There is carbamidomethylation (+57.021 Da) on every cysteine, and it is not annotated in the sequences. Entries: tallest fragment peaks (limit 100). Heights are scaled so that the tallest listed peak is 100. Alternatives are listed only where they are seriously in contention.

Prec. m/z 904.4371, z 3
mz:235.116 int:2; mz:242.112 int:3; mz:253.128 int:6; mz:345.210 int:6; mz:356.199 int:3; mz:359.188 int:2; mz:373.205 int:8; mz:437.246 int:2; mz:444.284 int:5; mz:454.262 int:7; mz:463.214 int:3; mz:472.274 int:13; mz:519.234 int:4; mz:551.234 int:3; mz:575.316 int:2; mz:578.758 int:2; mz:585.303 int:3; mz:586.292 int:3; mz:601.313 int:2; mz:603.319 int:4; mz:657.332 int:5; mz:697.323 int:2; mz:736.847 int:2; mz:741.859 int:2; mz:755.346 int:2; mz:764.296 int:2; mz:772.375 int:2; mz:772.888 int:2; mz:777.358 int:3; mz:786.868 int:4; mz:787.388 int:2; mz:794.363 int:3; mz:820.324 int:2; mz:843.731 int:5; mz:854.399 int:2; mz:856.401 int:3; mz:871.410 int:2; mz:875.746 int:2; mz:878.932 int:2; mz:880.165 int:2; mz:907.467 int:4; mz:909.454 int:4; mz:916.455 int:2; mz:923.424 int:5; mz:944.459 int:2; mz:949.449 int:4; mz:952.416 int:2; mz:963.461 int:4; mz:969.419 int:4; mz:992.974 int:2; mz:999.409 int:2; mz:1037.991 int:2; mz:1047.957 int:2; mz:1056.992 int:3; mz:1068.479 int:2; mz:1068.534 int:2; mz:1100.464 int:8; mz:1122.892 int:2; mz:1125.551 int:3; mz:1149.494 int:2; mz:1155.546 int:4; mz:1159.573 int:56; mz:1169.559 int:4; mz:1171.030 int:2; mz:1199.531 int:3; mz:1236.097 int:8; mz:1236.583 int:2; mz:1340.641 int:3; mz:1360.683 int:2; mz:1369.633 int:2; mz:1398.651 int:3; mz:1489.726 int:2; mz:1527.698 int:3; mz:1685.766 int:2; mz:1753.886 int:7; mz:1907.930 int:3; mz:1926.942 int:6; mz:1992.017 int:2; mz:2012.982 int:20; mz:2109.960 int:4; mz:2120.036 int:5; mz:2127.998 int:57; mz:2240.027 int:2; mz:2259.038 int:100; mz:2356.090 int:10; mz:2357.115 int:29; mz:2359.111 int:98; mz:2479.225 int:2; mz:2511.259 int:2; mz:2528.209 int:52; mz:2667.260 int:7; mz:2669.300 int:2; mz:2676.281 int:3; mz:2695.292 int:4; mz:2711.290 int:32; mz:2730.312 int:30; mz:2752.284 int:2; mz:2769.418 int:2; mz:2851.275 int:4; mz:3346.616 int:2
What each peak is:
- y5, 586.292
- y16++, 963.461
- y20-H2O++, 1169.559
- y16-H2O, 1907.930
- y17, 2012.982
- y18-H2O, 2109.960
- y18, 2127.998
- b19, 2240.027
- y20, 2356.090
- b20-H2O, 2359.111
- p, 2711.290
Sequences that fit:
  ILEDLDSLGVLVCYM[Oxidation]HNHNHSTK [high]
PTMs: oxidation on M15
Molecular formula: C116H183N33O38S2
Calculated monoisotopic mass: 2710.2843 Da
Cleavages seen: 6 of 22
Protein: Acyl-coenzyme A thioesterase 9, mitochondrial (Acot9, Q9R0X4)
Position in protein: 115-137
Protein's organism: Mus musculus
Order taken from the database: I1-E3, D4-L5, L8-H18, H20-K23

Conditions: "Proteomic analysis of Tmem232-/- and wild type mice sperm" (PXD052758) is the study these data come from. The sample was prepared from Mus musculus. Experimental condition: material: sperm from caudal epididymis; time: 8 weeks old; multiplexed genotypes: Tmem232 knockout and wild type. Protein digestion was performed with trypsin. Acquired on timsTOF Pro. Fragment m/z values are singly charged equivalents where a charge could be assigned, and as recorded otherwise.